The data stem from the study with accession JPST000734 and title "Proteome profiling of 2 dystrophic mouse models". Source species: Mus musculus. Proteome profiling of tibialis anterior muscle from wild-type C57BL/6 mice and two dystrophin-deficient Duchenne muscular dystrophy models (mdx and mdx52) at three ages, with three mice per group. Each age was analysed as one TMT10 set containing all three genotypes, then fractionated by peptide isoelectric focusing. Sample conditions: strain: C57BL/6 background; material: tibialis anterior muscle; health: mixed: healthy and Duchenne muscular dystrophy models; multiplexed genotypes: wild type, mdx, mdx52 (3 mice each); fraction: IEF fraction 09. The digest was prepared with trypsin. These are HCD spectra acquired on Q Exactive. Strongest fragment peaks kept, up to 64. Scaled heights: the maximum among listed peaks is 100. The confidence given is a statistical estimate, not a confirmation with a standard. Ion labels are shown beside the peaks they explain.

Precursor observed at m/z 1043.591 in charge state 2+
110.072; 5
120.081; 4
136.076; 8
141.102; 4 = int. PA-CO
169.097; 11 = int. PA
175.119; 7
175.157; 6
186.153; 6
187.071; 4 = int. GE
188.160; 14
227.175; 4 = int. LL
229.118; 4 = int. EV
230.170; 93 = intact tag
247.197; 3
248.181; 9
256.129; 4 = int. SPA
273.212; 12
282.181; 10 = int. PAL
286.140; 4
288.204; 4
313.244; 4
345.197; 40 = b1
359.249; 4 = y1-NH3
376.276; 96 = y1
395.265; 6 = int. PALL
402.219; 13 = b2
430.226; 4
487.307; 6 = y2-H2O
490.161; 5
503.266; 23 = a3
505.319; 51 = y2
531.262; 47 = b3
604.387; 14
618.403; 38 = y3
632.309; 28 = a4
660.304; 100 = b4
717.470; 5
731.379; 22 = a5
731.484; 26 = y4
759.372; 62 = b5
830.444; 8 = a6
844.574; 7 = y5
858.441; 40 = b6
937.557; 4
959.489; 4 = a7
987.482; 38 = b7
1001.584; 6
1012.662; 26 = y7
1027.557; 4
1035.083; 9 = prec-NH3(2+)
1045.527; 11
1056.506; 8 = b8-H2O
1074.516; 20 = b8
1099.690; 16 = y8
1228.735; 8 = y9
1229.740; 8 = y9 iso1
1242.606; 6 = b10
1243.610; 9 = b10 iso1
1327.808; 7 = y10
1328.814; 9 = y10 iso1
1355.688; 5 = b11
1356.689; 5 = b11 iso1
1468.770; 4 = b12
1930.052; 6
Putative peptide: (tmt)-DGEEVVESPALLLEK(tmt) (prob. 0.99)
Calculated mass: 2085.1611 Da | Backbone bonds with an ion: 13 of 14 | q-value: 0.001 | Residues the ladder does not order: P9-A10